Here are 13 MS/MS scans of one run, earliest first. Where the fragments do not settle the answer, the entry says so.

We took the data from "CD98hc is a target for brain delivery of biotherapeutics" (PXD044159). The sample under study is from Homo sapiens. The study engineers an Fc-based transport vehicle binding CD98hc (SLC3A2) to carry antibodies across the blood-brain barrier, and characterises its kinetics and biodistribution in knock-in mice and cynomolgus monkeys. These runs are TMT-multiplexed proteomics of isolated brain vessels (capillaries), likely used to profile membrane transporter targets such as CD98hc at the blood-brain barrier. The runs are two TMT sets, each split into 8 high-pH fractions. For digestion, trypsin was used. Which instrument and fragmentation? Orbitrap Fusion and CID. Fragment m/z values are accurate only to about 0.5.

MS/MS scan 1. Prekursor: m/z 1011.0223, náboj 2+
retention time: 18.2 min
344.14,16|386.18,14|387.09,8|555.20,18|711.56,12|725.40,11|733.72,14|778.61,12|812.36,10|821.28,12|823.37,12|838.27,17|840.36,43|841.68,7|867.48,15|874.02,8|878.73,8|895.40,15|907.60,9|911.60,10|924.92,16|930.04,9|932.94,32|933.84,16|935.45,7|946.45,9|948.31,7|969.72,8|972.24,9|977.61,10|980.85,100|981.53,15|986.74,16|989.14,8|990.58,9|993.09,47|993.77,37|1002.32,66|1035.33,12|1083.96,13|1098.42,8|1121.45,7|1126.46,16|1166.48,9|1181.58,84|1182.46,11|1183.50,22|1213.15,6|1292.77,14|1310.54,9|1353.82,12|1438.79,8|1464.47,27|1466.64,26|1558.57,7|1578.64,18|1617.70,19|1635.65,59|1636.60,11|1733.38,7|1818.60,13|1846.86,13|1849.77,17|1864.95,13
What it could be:
- [TMT6plex]-RGPNGEAGSAGP[Oxidation]P[Oxidation]GPP[Oxidation]GLR (favoured, 70%)
- anything else (outside chance, 30%)
Matched peaks: 386.18 = b1 | 555.20 = y5 | 725.40 = y7 | 733.72 = b14 2+ | 812.36 = a6 | 821.28 = y8-NH3 | 823.37 = b6-NH3 | 838.27 = y8 | 840.36 = b6 | 867.48 = b17 2+ | 895.40 = y9 | 948.31 = y10-H2O | 1002.32 = p-H2O 2+ | 1035.33 = y11-H2O | 1098.42 = a10 | 1126.46 = b10 | 1166.48 = b11-NH3 | 1181.58 = y13 | 1182.46 = y13 M+1 | 1183.50 = b11 | 1310.54 = y14 | 1466.64 = b14 | 1578.64 = y17 | 1617.70 = y18-H2O | 1635.65 = y18 | 1636.60 = y18 M+1 | 1846.86 = b18

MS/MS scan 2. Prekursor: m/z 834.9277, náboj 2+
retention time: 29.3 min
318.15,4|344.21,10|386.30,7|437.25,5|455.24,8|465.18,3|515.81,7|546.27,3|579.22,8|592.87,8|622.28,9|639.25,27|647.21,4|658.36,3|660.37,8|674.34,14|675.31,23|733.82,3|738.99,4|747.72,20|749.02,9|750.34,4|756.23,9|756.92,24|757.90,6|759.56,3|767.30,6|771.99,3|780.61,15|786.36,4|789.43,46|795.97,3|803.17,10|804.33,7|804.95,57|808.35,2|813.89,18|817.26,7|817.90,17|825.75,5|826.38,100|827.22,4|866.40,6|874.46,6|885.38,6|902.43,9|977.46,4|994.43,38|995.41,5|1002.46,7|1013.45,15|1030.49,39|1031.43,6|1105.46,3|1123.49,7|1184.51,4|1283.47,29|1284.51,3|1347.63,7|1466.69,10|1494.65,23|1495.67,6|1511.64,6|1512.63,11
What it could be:
- [TMT6plex]-RC[Carbamidomethyl]EQVQPGYFR (secure, 99%)
Error: +0.2 ppm | Matched intensity: 47% | Cleavages seen: 9 of 10 | Source protein: Laminin subunit beta-2 (LAMB2, P55268) | Location: 551-561 | Stretches of unproven order: P7-G8
Matched peaks: 386.30 = b1 | 546.27 = b2 | 622.28 = y5-NH3 | 639.25 = y5 | 647.21 = a3 | 658.36 = b3-NH3 | 674.34 = b9 2+ | 675.31 = b3 | 747.72 = b10 2+ | 750.34 = y6-NH3 | 767.30 = y6 | 786.36 = b4-NH3 | 803.17 = b4 | 866.40 = y7 | 874.46 = a5 | 885.38 = b5-NH3 | 902.43 = b5 | 977.46 = y8-NH3 | 994.43 = y8 | 995.41 = y8 M+1 | 1002.46 = a6 | 1013.45 = b6-NH3 | 1030.49 = b6 | 1031.43 = b6 M+1 | 1105.46 = y9-H2O | 1123.49 = y9 | 1184.51 = b8 | 1283.47 = y10 | 1284.51 = y10 M+1 | 1347.63 = b9 | 1466.69 = a10 | 1494.65 = b10 | 1495.67 = b10 M+1

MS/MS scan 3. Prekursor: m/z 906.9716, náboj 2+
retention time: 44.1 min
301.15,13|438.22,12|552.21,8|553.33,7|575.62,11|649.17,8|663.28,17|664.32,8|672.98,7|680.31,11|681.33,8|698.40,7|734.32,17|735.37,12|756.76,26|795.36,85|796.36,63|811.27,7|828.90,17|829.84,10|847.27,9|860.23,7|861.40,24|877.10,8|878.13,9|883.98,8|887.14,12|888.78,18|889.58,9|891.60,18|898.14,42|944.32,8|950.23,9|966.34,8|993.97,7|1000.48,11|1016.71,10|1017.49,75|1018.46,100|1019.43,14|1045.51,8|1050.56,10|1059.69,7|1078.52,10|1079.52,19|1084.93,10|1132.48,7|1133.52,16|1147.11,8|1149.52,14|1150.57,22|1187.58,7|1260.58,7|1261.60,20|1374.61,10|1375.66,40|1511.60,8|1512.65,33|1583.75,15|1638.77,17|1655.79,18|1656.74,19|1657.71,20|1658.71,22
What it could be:
- [TMT6plex]-AHNQ[Deamidated]DLGLAGSC[Carbamidomethyl]LAR (uncertain, 60%)
- [TMT6plex]-AHN[Deamidated]QDLGLAGSC[Carbamidomethyl]LAR (outside chance, 30%)
- anything else (outside chance, 10%)
Source protein: Collagen alpha-2(IV) chain (COL4A2, P08572) | Location: 1526-1540
Matched peaks (best match): 301.15 = b1 | 438.22 = b2 | 552.21 = b3 | 663.28 = y6 or b4-H2O | 681.33 = b4 | 734.32 = y7 | 756.76 = y14 2+ | 847.27 = y8 | 898.14 = p-H2O 2+ | 966.34 = b7 | 1000.48 = y10-NH3 | 1017.49 = y10 | 1079.52 = b8 | 1133.52 = b9-NH3 | 1150.57 = b9 | 1261.60 = y12 | 1375.66 = y13 | 1512.65 = y14 | 1638.77 = b14

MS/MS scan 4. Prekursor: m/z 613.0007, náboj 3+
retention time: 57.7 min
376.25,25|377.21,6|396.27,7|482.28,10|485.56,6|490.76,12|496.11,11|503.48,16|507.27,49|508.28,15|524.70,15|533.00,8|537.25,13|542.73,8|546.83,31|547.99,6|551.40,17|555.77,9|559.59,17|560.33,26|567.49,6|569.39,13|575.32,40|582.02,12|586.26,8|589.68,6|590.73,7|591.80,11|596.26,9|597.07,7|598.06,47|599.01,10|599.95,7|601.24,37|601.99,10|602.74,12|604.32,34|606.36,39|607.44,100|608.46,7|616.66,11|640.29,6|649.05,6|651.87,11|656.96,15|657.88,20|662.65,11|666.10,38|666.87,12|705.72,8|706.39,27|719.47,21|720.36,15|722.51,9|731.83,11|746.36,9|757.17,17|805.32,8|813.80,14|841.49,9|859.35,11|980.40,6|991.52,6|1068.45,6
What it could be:
- NPNTSEPQHLLVMK[TMT6plex] (secure, 99%)
Error: +2.0 ppm | Matched intensity: 39% | Cleavages seen: 11 of 13 | Source protein: Sodium/potassium-transporting ATPase subunit alpha-1 (ATP1A1, P05023) | Location: 495-508 | Stretches of unproven order: N3-T4, P7-Q8
Matched peaks: 376.25 = y1 | 377.21 = y1 M+1 | 485.56 = y6 2+ | 496.11 = b5-H2O | 503.48 = b9 2+ | 507.27 = y2 | 508.28 = y2 M+1 | 575.32 = y13 3+ | 598.06 = y8 2+ | 606.36 = y3 | 616.66 = b11 2+ | 656.96 = b12-H2O 2+ | 662.65 = y9 2+ | 666.10 = b12 2+ | 706.39 = y10 2+ | 719.47 = y4 | 731.83 = b13 2+ | 813.80 = y12 2+

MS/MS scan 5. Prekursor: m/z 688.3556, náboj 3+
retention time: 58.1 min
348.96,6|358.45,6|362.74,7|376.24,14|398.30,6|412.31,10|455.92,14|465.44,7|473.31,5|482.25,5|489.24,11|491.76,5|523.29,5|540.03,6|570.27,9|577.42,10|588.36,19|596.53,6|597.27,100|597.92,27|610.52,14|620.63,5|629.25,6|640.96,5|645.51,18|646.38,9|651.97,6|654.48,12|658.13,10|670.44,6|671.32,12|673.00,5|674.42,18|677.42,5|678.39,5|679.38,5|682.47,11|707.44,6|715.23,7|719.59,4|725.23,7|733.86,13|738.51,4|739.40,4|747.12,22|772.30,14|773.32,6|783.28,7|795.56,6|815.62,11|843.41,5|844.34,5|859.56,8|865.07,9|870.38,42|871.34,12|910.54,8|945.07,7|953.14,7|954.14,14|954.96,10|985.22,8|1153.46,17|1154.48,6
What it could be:
- [TMT6plex]-RLPQVSPADSGEYVC[Carbamidomethyl]R (secure, 99%)
Error: -0.9 ppm | Matched intensity: 49% | Cleavages seen: 11 of 15 | Source protein: Basement membrane-specific heparan sulfate proteoglycan core protein (HSPG2, P98160) | Location: 2103-2118 | Stretches of unproven order: R1-P3, P7-A8, G11-E12
Matched peaks: 362.74 = b4 2+ | 412.31 = b5 2+ | 455.92 = b6 2+ | 540.03 = b8 2+ | 577.42 = y10 2+ | 588.36 = b9-H2O 2+ | 596.53 = b3 | 597.27 = y4 | 640.96 = b10 2+ | 670.44 = y12 2+ | 682.47 = p-H2O 3+ | 707.44 = b4-NH3 | 733.86 = b12 2+ | 783.28 = y6 | 815.62 = b13 2+ | 865.07 = b14 2+ | 870.38 = y7 | 871.34 = y7 M+1 | 910.54 = b6 | 945.07 = b15 2+ | 985.22 = y8 | 1153.46 = y10 | 1154.48 = y10 M+1

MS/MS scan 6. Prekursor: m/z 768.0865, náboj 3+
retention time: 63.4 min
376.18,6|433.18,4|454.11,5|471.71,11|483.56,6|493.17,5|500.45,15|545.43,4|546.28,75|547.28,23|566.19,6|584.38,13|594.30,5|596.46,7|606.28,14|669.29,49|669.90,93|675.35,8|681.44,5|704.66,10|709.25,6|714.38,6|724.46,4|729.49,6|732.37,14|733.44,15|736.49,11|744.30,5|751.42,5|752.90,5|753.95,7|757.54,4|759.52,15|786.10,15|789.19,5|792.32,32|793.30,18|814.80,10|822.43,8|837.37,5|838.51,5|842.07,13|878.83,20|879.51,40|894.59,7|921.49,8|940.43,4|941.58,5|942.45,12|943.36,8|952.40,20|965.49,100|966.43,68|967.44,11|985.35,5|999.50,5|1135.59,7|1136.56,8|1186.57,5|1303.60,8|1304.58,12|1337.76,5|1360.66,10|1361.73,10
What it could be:
- [TMT6plex]-VGPP[Oxidation]GP[Oxidation]AGAP[Oxidation]GPAGPLGEP[Oxidation]GK[TMT6plex] (uncertain, 50%)
- [TMT6plex]-VGP[Oxidation]P[Oxidation]GPAGAP[Oxidation]GPAGPLGEP[Oxidation]GK[TMT6plex] (outside chance, 15%)
- anything else (outside chance, 35%)
Matched peaks (best match): 376.18 = y1 | 433.18 = y2 | 471.71 = y7 2+ | 500.45 = y8 2+ | 546.28 = y3 | 547.28 = y3 M+1 | 584.38 = y10 2+ | 596.46 = b4 | 669.29 = y12 2+ | 675.35 = y4 | 704.66 = y13 2+ | 714.38 = y5-H2O | 729.49 = b15 2+ | 732.37 = y5 | 733.44 = y14 2+ | 786.10 = b16 2+ | 814.80 = b17 2+ | 837.37 = b7 | 878.83 = b18 2+ | 894.59 = b8 | 942.45 = y7 | 943.36 = y7 M+1 | 965.49 = b9 | 966.43 = b9 M+1 | 999.50 = y8 | 1135.59 = b11 | 1303.60 = b13 | 1337.76 = y12 | 1360.66 = b14 | 1361.73 = b14 M+1

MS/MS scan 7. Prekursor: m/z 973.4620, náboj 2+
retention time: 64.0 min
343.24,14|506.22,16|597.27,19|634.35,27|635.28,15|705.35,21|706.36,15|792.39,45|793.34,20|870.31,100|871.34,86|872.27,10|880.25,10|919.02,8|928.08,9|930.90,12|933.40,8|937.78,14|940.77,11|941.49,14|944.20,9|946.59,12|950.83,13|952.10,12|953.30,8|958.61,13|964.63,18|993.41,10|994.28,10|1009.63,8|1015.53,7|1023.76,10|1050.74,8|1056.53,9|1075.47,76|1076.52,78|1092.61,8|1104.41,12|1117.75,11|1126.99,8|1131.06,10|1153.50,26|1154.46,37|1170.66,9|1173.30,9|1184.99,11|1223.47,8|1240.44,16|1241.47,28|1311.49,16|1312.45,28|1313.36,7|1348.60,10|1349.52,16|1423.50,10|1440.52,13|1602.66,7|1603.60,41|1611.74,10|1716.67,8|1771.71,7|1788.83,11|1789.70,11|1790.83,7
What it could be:
- [TMT6plex]-LYQ[Deamidated]ASPADSGEYVC[Carbamidomethyl]R (favoured, 80%)
- anything else (outside chance, 20%)
Matched peaks: 343.24 = b1 | 506.22 = b2 | 597.27 = y4 | 635.28 = b3 | 706.36 = b4 | 793.34 = b5 | 870.31 = y7 | 933.40 = a7 | 964.63 = p-H2O 2+ | 1076.52 = b8 | 1153.50 = y10 | 1223.47 = y11-NH3 | 1240.44 = y11 | 1311.49 = y12 | 1349.52 = b11 | 1423.50 = y13-NH3 | 1440.52 = y13 | 1603.60 = y14 | 1611.74 = b13 | 1771.71 = b14

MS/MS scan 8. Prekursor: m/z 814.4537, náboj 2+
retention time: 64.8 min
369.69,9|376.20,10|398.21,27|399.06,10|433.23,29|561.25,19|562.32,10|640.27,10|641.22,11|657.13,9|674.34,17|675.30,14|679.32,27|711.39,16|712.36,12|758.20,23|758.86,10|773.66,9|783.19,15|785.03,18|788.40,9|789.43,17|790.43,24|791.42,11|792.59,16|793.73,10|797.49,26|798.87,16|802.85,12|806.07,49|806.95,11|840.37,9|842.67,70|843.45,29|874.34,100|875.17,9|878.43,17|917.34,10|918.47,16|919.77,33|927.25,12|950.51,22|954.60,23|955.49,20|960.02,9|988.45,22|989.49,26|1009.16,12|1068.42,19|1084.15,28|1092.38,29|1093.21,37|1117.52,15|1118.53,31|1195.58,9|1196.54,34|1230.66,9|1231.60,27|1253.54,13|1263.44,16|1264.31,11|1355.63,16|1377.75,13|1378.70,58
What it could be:
- IHFIEAQDLQGK[TMT6plex] (secure, 99%)
Error: -0.2 ppm | Matched intensity: 20% | Cleavages seen: 10 of 11 | Source protein: Extended synaptotagmin-2 (ESYT2, A0FGR8) | Location: 389-400 | Stretches of unproven order: I1-H2
Matched peaks: 376.20 = y1 | 398.21 = b3 | 399.06 = b3 M+1 | 433.23 = y2 | 561.25 = y3 | 562.32 = y3 M+1 | 640.27 = b5 | 674.34 = y4 | 711.39 = b6 | 789.43 = y5 | 917.34 = y6 | 954.60 = b8 | 988.45 = y7 | 1117.52 = y8 | 1195.58 = b10 | 1230.66 = y9 | 1377.75 = y10

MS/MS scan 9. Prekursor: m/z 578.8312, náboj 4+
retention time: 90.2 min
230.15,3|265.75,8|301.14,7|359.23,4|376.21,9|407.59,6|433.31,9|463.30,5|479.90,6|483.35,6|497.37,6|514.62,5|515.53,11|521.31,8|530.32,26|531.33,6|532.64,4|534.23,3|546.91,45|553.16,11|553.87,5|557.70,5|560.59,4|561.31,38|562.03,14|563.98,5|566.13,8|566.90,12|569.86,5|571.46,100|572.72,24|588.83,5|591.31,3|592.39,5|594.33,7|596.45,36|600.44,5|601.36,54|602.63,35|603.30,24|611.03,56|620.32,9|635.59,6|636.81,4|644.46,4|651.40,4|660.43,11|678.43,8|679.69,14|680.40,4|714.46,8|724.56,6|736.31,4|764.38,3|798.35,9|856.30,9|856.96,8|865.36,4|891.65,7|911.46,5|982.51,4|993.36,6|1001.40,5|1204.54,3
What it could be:
- HNLEELEQVVYK[TMT6plex]PQK[TMT6plex] (secure, 99%)
Error: +0.7 ppm | Matched intensity: 51% | Cleavages seen: 8 of 14 | Source protein: Antiviral innate immune response receptor RIG-I (RIGI, O95786) | Location: 444-458 | Stretches of unproven order: H1-L6, P13-Q14
Matched peaks: 359.23 = y1-NH3 | 376.21 = y1 | 433.31 = b7 2+ | 479.90 = y4 2+ | 497.37 = b8 2+ | 546.91 = b9 2+ | 561.31 = y5 2+ | 571.46 = b12 3+ | 596.45 = b10 2+ | 601.36 = y3 | 611.03 = y6 2+ | 660.43 = y7 2+ | 724.56 = y8 2+ | 736.31 = b6 | 856.30 = b12 2+ | 865.36 = b7 | 993.36 = b8

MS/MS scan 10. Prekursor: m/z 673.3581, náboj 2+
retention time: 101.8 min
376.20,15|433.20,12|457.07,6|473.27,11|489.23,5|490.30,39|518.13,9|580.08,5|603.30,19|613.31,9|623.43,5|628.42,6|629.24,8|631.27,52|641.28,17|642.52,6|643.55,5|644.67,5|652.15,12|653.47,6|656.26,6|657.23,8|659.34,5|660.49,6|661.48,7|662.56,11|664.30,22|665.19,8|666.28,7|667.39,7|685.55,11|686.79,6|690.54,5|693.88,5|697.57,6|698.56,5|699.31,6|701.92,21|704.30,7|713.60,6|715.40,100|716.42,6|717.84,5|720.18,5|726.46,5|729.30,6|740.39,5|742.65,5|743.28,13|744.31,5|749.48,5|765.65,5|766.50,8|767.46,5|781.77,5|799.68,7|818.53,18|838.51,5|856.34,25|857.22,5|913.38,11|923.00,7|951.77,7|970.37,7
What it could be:
- GFDLM[Oxidation]YIGGK[TMT6plex] (secure, 99%)
Error: +4.9 ppm | Matched intensity: 29% | Cleavages seen: 4 of 9 | Source protein: Nephronectin (NPNT, Q6UXI9) | Location: 200-209 | Stretches of unproven order: G1-M5
Matched peaks: 376.20 = y1 | 433.20 = b4 or y2 | 473.27 = y3-NH3 | 490.30 = y3 | 603.30 = y4 | 664.30 = p-H2O 2+ | 743.28 = b6 | 744.31 = b6 M+1 | 766.50 = y5 | 767.46 = y5 M+1 | 856.34 = b7 | 857.22 = b7 M+1 | 913.38 = b8 or y6 | 970.37 = b9

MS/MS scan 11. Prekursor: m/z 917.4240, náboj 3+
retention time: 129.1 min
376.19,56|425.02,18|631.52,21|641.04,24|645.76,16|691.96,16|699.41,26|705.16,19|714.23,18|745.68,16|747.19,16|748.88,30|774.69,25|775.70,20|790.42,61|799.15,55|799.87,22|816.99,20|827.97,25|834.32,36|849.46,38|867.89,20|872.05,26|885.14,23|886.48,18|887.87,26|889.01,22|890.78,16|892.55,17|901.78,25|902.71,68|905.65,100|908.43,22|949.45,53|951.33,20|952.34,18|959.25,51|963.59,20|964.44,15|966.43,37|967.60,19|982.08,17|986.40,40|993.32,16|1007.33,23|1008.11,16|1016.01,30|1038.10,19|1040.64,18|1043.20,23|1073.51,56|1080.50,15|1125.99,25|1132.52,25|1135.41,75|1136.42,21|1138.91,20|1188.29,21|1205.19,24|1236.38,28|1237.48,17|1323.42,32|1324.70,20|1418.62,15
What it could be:
- [TMT6plex]-FFTSHN[Deamidated]GMQFSTWDNDNDK[TMT6plex] (probable, 95%)
Error: +0.6 ppm | Matched intensity: 36% | Cleavages seen: 10 of 18 | Source protein: Fibrinogen gamma chain (FGG, P02679) | Location: 329-347 | Stretches of unproven order: F1-H5, N6-Q9, N17-D18
Matched peaks: 376.19 = y1 | 641.04 = b9 2+ | 714.23 = b10 2+ | 748.88 = b11-H2O 2+ | 834.32 = y5 | 849.46 = b5 | 892.55 = b13-H2O 2+ | 901.78 = b13 2+ | 949.45 = y6 | 951.33 = y14 2+ | 959.25 = b14 2+ | 1016.01 = b15 2+ | 1073.51 = b16 2+ | 1135.41 = y7 | 1136.42 = y7 M+1 | 1188.29 = b18 2+ | 1236.38 = y8 | 1237.48 = y8 M+1 | 1323.42 = y9

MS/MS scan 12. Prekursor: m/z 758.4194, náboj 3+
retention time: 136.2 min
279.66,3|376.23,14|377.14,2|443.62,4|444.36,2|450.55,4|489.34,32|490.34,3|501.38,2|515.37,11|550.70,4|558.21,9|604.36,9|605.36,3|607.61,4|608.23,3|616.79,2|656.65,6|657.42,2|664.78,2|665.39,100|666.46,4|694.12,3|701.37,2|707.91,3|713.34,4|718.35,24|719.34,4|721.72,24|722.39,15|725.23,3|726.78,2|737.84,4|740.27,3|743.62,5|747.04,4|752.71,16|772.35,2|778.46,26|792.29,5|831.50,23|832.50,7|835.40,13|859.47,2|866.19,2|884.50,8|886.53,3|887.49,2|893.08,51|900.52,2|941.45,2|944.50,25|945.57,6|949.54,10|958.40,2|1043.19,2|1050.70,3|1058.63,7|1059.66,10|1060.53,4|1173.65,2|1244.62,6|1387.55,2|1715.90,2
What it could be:
- [TMT6plex]-GRDTLQEANDILNN[Deamidated]LK[TMT6plex] (secure, 99%)
Error: -2.9 ppm | Matched intensity: 79% | Cleavages seen: 12 of 15 | Source protein: Laminin subunit gamma-1 (LAMC1, P11047) | Location: 1356-1371 | Stretches of unproven order: G1-D3, T4-L5
Matched peaks: 279.66 = b3 2+ | 376.23 = y1 | 377.14 = y1 M+1 | 489.34 = y2 | 490.34 = y2 M+1 | 515.37 = b7 2+ | 550.70 = b8 2+ | 558.21 = b3 | 604.36 = y3 | 605.36 = y3 M+1 | 665.39 = b10 2+ | 701.37 = y4-NH3 | 718.35 = y4 | 719.34 = y4 M+1 | 721.72 = b11 2+ | 752.71 = p-H2O 3+ | 772.35 = b5 | 778.46 = b12 2+ | 831.50 = y5 | 832.50 = y5 M+1 | 835.40 = b13 2+ | 893.08 = b14 2+ | 900.52 = b6 | 944.50 = y6 | 945.57 = y6 M+1 | 949.54 = b15 2+ | 1059.66 = y7 | 1060.53 = y7 M+1 | 1173.65 = y8 | 1244.62 = y9 | 1715.90 = y13

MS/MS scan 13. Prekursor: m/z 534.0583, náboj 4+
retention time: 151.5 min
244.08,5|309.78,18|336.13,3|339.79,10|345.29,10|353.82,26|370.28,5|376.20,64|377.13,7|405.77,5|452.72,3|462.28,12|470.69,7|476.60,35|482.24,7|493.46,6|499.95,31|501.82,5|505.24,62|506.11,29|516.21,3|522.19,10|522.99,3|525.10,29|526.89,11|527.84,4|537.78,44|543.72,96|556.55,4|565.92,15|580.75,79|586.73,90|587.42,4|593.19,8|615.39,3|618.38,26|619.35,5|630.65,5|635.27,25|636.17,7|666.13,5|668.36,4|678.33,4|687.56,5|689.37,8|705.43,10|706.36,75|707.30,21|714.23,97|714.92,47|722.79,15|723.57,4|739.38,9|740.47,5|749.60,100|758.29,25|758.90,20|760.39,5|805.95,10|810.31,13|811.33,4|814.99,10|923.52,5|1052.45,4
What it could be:
- GHVDILAPTVQELAALEK[TMT6plex] (secure, 99%)
Error: -0.1 ppm | Matched intensity: 51% | Cleavages seen: 11 of 17 | Source protein: ATP-dependent RNA helicase DDX1 (DDX1, Q92499) | Location: 703-720 | Stretches of unproven order: G1-I5, P8-T9, E12-L13
Matched peaks: 309.78 = y3 2+ | 345.29 = y4 2+ | 353.82 = b7 2+ | 376.20 = y1 | 377.13 = y1 M+1 | 452.72 = b9 2+ | 501.82 = y7 2+ | 505.24 = y2 | 522.19 = b5 | 522.99 = b5 M+1 | 565.92 = y8 2+ | 615.39 = y9 2+ | 618.38 = y3 | 619.35 = y3 M+1 | 635.27 = b6 | 636.17 = b6 M+1 | 687.56 = b13 2+ | 689.37 = y4 | 705.43 = y11-H2O 2+ | 706.36 = b7 | 707.30 = b7 M+1 | 714.23 = y11 2+ | 722.79 = b14 2+ | 749.60 = y12 2+ or b15-H2O 2+ | 758.29 = b15 2+ | 760.39 = y5 | 805.95 = b16-H2O 2+ | 814.99 = b16 2+